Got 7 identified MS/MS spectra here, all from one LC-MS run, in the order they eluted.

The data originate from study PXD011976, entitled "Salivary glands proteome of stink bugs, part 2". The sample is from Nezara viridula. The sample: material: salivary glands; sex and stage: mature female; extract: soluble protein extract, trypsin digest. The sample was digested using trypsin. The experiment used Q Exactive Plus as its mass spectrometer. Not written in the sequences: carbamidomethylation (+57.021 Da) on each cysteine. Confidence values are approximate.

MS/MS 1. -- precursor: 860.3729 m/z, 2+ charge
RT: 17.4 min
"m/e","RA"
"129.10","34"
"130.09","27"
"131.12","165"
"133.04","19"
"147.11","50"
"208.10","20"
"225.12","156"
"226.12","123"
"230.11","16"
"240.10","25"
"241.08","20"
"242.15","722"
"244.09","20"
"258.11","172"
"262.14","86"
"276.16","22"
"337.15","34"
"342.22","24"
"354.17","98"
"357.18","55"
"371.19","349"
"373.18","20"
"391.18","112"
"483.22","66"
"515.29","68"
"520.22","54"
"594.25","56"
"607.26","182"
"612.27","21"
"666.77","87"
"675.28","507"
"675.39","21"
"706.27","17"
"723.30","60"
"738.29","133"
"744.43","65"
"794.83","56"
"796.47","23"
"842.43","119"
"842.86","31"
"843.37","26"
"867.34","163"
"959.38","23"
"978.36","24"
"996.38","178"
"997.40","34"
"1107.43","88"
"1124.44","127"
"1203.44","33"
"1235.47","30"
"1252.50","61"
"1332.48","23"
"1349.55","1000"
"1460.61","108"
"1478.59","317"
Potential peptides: {"IQEPQQEEMSEEDK": "99%"}
Calculated mass: 1718.7305 Da
Species: Nezara viridula
Precursor neutral mass: 1718.731 Da
Residues the ladder does not order: I1-Q2
Fragment annotation: 129.10 -> y1-H2O | 130.09 -> y1-NH3 | 147.11 -> y1 | 225.12 -> b2-NH3 | 226.12 -> int(PQ) | 230.11 -> int(QE-CO) | 240.10 -> int(QE-H2O) | 242.15 -> b2 | 258.11 -> int(QE) | 262.14 -> y2 | 354.17 -> int(PQQ) | 371.19 -> b3 | 373.18 -> y3-H2O | 391.18 -> y3 | 483.22 -> int(QEPQ) | 520.22 -> y4 | 607.26 -> y5 | 666.77 -> y11-NH3(2+) | 675.28 -> y11(2+) | 738.29 -> y6 | 794.83 -> y13-H2O(2+) | 867.34 -> y7 | 978.36 -> y8-H2O | 996.38 -> y8 | 1124.44 -> y9 | 1235.47 -> y10-NH3 | 1252.50 -> y10 | 1349.55 -> y11 | 1478.59 -> y12

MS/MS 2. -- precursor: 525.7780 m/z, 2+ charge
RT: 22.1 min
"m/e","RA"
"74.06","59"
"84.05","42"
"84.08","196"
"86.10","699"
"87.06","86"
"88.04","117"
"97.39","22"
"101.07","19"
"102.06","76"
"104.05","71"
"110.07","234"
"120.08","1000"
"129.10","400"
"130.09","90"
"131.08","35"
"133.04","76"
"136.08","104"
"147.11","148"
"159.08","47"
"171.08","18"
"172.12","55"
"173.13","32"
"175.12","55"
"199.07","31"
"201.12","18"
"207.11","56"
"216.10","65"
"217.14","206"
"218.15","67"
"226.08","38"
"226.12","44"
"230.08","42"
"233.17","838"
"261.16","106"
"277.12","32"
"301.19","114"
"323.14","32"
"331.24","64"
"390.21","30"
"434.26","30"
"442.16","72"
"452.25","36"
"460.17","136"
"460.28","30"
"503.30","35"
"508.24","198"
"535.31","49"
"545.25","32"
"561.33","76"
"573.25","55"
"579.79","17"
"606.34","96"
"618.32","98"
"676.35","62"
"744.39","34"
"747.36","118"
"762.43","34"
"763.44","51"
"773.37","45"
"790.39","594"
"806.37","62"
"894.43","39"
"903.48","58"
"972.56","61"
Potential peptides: {"FINDTEIAK": "99%"}
Calculated mass: 1049.5393 Da
Species: Nezara viridula
Precursor neutral mass: 1049.541 Da
Residues the ladder does not order: none
Fragment annotation: 74.06 -> imm T | 84.05 -> imm E-H2O | 84.08 -> imm K-NH3 | 86.10 -> imm L/I | 87.06 -> imm N | 88.04 -> imm D | 102.06 -> imm E | 120.08 -> imm F | 129.10 -> y1-H2O | 130.09 -> y1-NH3 | 147.11 -> y1 | 201.12 -> y2-NH3 | 218.15 -> y2 | 230.08 -> int(ND) | 233.17 -> a2 | 261.16 -> b2 | 331.24 -> y3 | 460.17 -> int(NDTE) | 460.28 -> y4 | 561.33 -> y5 | 676.35 -> y6 | 773.37 -> y7-NH3 | 790.39 -> y7 | 903.48 -> y8

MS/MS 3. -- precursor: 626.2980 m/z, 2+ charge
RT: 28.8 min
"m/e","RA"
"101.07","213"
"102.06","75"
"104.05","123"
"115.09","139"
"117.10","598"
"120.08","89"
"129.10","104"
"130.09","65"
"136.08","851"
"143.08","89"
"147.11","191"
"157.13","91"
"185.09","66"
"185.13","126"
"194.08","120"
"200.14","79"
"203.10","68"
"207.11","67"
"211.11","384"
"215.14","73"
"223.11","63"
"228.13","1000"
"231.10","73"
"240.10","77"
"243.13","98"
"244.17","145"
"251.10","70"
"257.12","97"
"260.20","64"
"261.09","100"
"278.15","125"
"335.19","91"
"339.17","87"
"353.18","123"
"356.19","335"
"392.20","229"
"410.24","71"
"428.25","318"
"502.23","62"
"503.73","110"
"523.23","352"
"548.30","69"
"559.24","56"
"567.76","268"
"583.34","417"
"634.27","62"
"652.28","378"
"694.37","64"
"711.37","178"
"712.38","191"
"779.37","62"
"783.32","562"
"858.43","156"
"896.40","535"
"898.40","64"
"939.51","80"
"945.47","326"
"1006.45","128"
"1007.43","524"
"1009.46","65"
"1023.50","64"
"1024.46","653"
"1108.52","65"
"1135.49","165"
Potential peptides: {"VQQLMEMNMK": "99%"}
Calculated mass: 1250.5821 Da
Species: Nezara viridula
Precursor neutral mass: 1250.581 Da
Residues the ladder does not order: V1-Q2
Fragment annotation: 101.07 -> imm Q | 102.06 -> imm E | 104.05 -> imm M | 129.10 -> y1-H2O | 130.09 -> y1-NH3 | 147.11 -> y1 | 200.14 -> a2 | 211.11 -> b2-NH3 | 228.13 -> b2 | 257.12 -> int(QQ) | 261.09 -> int(ME) | 278.15 -> y2 | 339.17 -> b3-NH3 | 356.19 -> b3 | 392.20 -> y3 | 502.23 -> int(QLME) | 503.73 -> y8-H2O(2+) | 523.23 -> y4 | 567.76 -> y9-H2O(2+) | 634.27 -> y5-H2O | 652.28 -> y5 | 783.32 -> y6 | 896.40 -> y7 | 1006.45 -> y8-H2O | 1007.43 -> y8-NH3 | 1024.46 -> y8 | 1135.49 -> y9-NH3

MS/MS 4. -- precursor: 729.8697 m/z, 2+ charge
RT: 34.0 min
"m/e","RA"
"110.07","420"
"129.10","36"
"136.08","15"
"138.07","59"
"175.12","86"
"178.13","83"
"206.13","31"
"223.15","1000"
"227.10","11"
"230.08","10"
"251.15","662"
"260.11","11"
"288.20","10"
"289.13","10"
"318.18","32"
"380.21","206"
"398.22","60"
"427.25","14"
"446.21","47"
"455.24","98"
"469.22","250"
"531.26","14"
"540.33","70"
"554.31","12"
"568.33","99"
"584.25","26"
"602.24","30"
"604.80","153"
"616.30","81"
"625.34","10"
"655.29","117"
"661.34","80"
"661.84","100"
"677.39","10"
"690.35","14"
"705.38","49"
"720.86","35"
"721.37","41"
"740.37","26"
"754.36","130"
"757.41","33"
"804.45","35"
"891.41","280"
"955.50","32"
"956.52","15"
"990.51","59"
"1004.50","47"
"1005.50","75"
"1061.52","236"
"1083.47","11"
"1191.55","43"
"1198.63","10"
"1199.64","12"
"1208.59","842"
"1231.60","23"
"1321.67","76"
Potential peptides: {"HIFGIHVADYMR": "99%"}
Calculated mass: 1457.7238 Da
Species: Nezara viridula
Precursor neutral mass: 1457.725 Da
Residues the ladder does not order: Y10-M11
Fragment annotation: 110.07 -> imm H | 136.08 -> imm Y | 175.12 -> y1 | 223.15 -> a2 | 251.15 -> b2 | 289.13 -> y2-NH3 | 318.18 -> int(IFG) | 380.21 -> b3-H2O | 398.22 -> b3 | 427.25 -> a4 | 446.21 -> y7(2+) | 455.24 -> b4 | 469.22 -> y3 | 531.26 -> y9(2+) | 540.33 -> a5 | 568.33 -> b5 | 584.25 -> y4 | 604.80 -> y10(2+) | 655.29 -> y5 | 661.34 -> y11(2+) | 661.84 -> y11(2+) iso1 | 677.39 -> a6 | 705.38 -> b6 | 720.86 -> precursor-H2O(2+) | 721.37 -> precursor-H2O(2+) iso1 | 754.36 -> y6 | 804.45 -> b7 | 891.41 -> y7 | 990.51 -> b9 | 1004.50 -> y8 | 1061.52 -> y9 | 1191.55 -> y10-NH3 | 1208.59 -> y10 | 1321.67 -> y11

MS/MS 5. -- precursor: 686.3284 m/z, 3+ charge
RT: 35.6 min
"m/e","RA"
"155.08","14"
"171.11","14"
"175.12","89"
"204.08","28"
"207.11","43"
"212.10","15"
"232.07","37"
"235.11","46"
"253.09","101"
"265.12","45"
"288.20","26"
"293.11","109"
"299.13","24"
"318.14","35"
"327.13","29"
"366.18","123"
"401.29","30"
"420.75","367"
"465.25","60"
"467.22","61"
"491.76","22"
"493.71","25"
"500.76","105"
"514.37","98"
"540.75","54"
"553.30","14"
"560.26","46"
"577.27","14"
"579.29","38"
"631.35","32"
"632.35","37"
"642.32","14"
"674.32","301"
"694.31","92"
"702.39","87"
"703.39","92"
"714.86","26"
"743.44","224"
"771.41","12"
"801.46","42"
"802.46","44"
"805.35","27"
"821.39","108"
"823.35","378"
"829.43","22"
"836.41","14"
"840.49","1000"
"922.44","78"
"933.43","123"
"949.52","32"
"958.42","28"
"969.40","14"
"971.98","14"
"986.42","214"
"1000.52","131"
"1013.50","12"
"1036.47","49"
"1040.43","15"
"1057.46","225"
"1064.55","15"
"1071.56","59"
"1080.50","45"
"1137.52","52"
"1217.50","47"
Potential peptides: {"DHIVNDEYACPGGDLILR": "99%"}
Calculated mass: 2055.9684 Da
Species: Nezara viridula
Precursor neutral mass: 2055.963 Da
Residues the ladder does not order: D1-H2, G12-D14
Fragment annotation: 155.08 -> int(PG) | 175.12 -> y1 | 204.08 -> int(AC-CO) | 207.11 -> int(YA-CO) | 212.10 -> int(PGG) | 232.07 -> int(AC) | 235.11 -> int(YA) | 253.09 -> b2 | 265.12 -> int(EY-CO) | 288.20 -> y2 | 293.11 -> int(EY) | 327.13 -> int(PGGD) | 366.18 -> b3 | 401.29 -> y3 | 420.75 -> y8(2+) | 465.25 -> b4 | 491.76 -> y9-H2O(2+) | 493.71 -> b8(2+) | 500.76 -> y9(2+) | 514.37 -> y4 | 553.30 -> int(PGGDLI) | 579.29 -> b5 | 694.31 -> b6 | 743.44 -> y7 | 805.35 -> b7-H2O | 823.35 -> b7 | 840.49 -> y8 | 958.42 -> a8 | 969.40 -> b8-NH3 | 986.42 -> b8 | 1000.52 -> y9 | 1040.43 -> b9-NH3 | 1057.46 -> b9 | 1071.56 -> y10 | 1217.50 -> b10

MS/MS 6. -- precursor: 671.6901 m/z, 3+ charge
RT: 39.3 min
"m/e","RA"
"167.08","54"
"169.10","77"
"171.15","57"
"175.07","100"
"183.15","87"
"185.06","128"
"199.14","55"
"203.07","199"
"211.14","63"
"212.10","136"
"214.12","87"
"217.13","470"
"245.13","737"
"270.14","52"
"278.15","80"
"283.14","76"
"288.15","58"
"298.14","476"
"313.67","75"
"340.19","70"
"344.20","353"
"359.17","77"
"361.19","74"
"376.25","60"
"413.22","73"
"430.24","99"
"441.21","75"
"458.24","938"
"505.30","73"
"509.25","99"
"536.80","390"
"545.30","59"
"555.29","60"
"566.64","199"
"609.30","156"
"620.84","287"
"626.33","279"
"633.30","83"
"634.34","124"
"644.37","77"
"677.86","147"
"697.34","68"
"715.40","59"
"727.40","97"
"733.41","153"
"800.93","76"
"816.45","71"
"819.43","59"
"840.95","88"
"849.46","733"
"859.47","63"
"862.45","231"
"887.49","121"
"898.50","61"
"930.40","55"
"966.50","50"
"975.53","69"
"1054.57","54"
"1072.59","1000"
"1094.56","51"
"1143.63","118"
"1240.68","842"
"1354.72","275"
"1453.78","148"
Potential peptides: {"DSIPFVNPAPIEVEETKK": "99%"}
Calculated mass: 2012.0466 Da
Species: Nezara viridula
Precursor neutral mass: 2012.048 Da
Residues the ladder does not order: D1-S2, T16-K18
Fragment annotation: 169.10 -> int(PA) | 175.07 -> a2 | 183.15 -> int(IP-CO) | 185.06 -> b2-H2O | 203.07 -> b2 | 211.14 -> int(IP) | 212.10 -> int(NP) | 214.12 -> int(VN) | 217.13 -> int(PF-CO) | 245.13 -> int(PF) | 283.14 -> int(NPA) | 288.15 -> a3 | 298.14 -> b3-H2O | 340.19 -> int(PIE) | 344.20 -> int(PFV) | 361.19 -> int(FVN) | 376.25 -> y3 | 458.24 -> int(PFVN) | 505.30 -> y4 | 536.80 -> y9(2+) | 555.29 -> int(PFVNP) | 566.64 -> y15(3+) | 620.84 -> y11(2+) | 626.33 -> int(PFVNPA) | 634.34 -> y5 | 677.86 -> y12(2+) | 697.34 -> int(PIEVEE) | 715.40 -> y6-H2O | 727.40 -> y13(2+) | 733.41 -> y6 | 800.93 -> y14(2+) | 840.95 -> y15-NH3(2+) | 849.46 -> y15(2+) | 862.45 -> y7 | 975.53 -> y8 | 1054.57 -> y9-H2O | 1072.59 -> y9 | 1143.63 -> y10 | 1240.68 -> y11 | 1354.72 -> y12 | 1453.78 -> y13

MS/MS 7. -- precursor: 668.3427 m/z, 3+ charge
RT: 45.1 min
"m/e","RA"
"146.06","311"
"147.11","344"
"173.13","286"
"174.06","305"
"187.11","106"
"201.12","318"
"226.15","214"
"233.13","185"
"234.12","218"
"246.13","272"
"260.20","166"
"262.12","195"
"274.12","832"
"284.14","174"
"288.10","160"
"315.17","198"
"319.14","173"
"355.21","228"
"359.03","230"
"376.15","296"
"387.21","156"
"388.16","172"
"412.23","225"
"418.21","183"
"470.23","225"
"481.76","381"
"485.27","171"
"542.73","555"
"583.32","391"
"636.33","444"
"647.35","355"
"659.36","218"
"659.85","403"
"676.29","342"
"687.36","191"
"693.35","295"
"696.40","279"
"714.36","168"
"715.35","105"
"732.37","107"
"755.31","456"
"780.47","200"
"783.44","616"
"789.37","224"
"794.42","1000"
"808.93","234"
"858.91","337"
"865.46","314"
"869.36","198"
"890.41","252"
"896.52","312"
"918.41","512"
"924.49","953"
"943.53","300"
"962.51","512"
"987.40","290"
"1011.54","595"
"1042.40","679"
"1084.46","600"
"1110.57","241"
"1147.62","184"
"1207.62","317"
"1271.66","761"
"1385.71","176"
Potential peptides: {"LSNFGVNPYDLSIIDHAK": "99%"}
Calculated mass: 2002.0160 Da
Species: Nezara viridula
Precursor neutral mass: 2002.006 Da
Residues the ladder does not order: L1-S2, F4-V6, P8-Y9, H16-A17
Fragment annotation: 147.11 -> y1 | 173.13 -> a2 | 201.12 -> b2 | 315.17 -> b3 | 319.14 -> int(NFG) | 355.21 -> y3 | 376.15 -> int(PYD) | 418.21 -> int(NFGV) | 470.23 -> y4 | 583.32 -> y5 | 636.33 -> y11(2+) | 693.35 -> y12(2+) | 696.40 -> y6 | 714.36 -> b7-H2O | 732.37 -> b7 | 783.44 -> y7 | 896.52 -> y8 | 1011.54 -> y9 | 1271.66 -> y11 | 1385.71 -> y12
Probably co-isolated: KPWPLTFSFGR [z=2] - 226.15 -> b2 | 412.23 -> b3 | 924.49 -> y8 | 1110.57 -> y9 | 1207.62 -> y10